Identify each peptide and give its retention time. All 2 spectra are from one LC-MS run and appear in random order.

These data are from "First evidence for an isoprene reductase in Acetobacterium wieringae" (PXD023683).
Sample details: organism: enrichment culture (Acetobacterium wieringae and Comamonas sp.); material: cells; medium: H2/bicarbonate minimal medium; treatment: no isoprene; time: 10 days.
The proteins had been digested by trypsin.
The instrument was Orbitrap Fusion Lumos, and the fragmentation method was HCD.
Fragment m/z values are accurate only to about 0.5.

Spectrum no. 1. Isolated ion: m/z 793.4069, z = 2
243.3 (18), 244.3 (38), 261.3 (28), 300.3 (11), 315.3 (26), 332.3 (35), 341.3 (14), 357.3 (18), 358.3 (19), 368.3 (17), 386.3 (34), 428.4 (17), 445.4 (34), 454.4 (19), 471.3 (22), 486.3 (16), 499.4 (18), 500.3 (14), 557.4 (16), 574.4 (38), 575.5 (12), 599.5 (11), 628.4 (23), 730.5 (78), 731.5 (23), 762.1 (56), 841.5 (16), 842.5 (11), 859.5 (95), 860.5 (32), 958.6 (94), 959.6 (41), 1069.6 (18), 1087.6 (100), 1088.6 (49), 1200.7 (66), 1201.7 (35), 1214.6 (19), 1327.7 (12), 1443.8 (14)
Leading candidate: AAGGELEVEGVELANK (confidence 0.99)
Peak labels: 243.3 = y2-H2O, 244.3 = y2-NH3, 261.3 = y2, 315.3 = y3-NH3, 332.3 = y3, 358.3 = a5, 368.3 = b5-H2O, 386.3 = b5, 428.4 = y4-NH3, 445.4 = y4, 471.3 = a6, 499.4 = b6, 557.4 = y5-NH3, 574.4 = y5, 575.5 = y5 isotope, 628.4 = b7, 730.5 = y7, 731.5 = y7 isotope, 841.5 = y8-H2O, 859.5 = y8, 860.5 = y8 isotope, 958.6 = y9, 959.6 = y9 isotope, 1069.6 = y10-H2O, 1087.6 = y10, 1088.6 = y10 isotope, 1200.7 = y11, 1201.7 = y11 isotope, 1443.8 = y14
Elution time: 32.9 minutes

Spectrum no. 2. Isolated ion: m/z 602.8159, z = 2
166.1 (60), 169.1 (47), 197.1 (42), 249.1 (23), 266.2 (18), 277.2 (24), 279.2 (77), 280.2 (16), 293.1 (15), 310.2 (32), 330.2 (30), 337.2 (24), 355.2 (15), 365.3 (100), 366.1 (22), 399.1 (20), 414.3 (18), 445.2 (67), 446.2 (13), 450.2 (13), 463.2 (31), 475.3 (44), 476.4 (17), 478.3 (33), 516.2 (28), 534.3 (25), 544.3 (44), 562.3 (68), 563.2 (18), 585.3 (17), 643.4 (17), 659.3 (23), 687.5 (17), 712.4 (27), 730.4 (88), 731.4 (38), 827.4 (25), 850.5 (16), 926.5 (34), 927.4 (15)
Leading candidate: EFADVPAPVLF (confidence 0.99)
Peak labels: 166.1 = y1, 249.1 = a2, 277.2 = b2, 279.2 = y2, 330.2 = b3-H2O, 445.2 = b4-H2O, 446.2 = b4-H2O isotope, 463.2 = b4, 475.3 = y4, 476.4 = y4 isotope, 534.3 = a5, 544.3 = b5-H2O, 562.3 = b5, 563.2 = b5 isotope, 643.4 = y6, 659.3 = b6, 712.4 = b7-H2O, 730.4 = b7, 731.4 = b7 isotope, 827.4 = b8, 926.5 = b9, 927.4 = b9 isotope
Elution time: 44.4 minutes